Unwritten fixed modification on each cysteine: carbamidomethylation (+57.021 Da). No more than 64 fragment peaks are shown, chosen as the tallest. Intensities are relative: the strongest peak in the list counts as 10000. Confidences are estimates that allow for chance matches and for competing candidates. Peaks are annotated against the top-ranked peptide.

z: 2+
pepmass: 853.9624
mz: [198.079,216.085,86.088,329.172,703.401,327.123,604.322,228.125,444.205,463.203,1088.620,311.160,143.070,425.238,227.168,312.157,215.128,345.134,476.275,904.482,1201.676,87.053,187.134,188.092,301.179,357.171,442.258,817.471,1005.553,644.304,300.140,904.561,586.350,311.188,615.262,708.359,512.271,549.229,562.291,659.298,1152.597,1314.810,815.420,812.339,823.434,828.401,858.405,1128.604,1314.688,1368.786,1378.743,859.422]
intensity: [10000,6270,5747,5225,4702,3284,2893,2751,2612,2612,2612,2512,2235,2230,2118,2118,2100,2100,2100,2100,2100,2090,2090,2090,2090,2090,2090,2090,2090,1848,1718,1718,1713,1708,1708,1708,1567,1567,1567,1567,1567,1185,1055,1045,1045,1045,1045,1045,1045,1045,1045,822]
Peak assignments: 476.275 is y(4); 604.322 is y(6); 703.401 is y(7); 904.482 is y(9); 1378.743 is y(13); 442.258 is b(4); 312.157 is b(3)-17; 425.238 is b(4)-17
Peptide: NTILIM[+15.9949]TSNVGASELK
Estimated confidence: 0.90
Elemental formula: C72H127N19O26S; Monoisotopic mass: 1705.8920 Da; Intensity explained: 16%; Backbone bonds with an ion: 6 of 15; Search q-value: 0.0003; Protein match: Negative regulator of genetic competence ClpC/MecB (clpC, P37571); Location: 651-666; Organism: Bacillus subtilis; Precursor neutral mass: 1705.910 Da; Residues whose order the peaks leave open: N1-I3, I5-T7, S8-N9, G11-A12, S13-K16

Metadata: Material from Bacillus subtilis was analysed. Sample conditions: extract: phosphopeptide enrichment. Proteolytic enzyme: trypsin. The measurements were made on TripleTOF 5600.